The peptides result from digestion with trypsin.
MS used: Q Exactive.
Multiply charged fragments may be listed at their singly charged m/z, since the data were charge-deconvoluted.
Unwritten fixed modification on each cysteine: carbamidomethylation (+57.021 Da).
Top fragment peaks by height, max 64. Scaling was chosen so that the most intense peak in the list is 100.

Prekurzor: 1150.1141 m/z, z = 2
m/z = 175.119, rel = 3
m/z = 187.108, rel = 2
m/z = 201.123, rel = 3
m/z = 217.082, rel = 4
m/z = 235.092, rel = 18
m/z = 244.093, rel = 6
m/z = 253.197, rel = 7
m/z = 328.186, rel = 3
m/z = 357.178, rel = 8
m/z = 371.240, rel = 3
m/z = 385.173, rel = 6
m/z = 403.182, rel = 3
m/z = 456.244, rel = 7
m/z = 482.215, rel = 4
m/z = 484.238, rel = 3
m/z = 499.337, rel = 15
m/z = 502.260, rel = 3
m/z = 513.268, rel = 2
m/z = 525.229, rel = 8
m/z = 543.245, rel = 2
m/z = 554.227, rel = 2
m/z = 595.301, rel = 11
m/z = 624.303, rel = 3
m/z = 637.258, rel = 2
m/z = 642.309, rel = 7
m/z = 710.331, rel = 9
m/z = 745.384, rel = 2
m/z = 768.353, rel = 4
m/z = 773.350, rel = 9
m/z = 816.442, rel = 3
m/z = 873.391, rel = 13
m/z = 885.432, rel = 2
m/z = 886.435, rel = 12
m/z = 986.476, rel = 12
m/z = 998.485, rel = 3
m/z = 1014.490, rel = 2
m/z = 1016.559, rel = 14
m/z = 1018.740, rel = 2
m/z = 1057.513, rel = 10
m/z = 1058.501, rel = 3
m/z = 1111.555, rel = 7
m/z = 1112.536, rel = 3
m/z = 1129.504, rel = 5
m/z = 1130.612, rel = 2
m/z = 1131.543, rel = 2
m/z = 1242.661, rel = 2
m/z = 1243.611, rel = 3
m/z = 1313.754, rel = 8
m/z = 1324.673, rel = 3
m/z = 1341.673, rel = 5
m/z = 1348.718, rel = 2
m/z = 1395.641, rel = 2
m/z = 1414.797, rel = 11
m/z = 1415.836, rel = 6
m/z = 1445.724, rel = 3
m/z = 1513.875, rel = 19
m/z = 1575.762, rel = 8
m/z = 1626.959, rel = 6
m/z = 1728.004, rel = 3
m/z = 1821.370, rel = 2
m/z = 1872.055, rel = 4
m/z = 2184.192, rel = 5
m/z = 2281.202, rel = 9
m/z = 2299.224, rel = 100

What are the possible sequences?
DGPSAGSTIVTALLSLAMDKPVR
Match confidence: 90%
Other possibilities: none close

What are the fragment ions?
y1 175.119, y3 371.240, y4 499.337, b7-H2O 554.227, b9-H2O 768.353, y7 816.442, b10 885.432, b11 986.476, y9 1016.559, b12 1057.513, y12 1313.754, y13 1414.797, y14 1513.875, y15 1626.959, y16 1728.004, y18 1872.055, y22 2184.192, precursor 2299.224

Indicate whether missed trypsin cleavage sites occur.
It has none.

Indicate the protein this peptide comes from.
endopeptidase La (NEMVEDRAFT_v1g136650, A7SXE9), residues 728 to 750.

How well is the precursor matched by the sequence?
From the calculated m/z, 1150.1199, an error of -5.1 ppm follows.

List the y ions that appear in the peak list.
y1, y3, y4, y7, y9, y12, y13, y14, y15, y16, y18 and y22.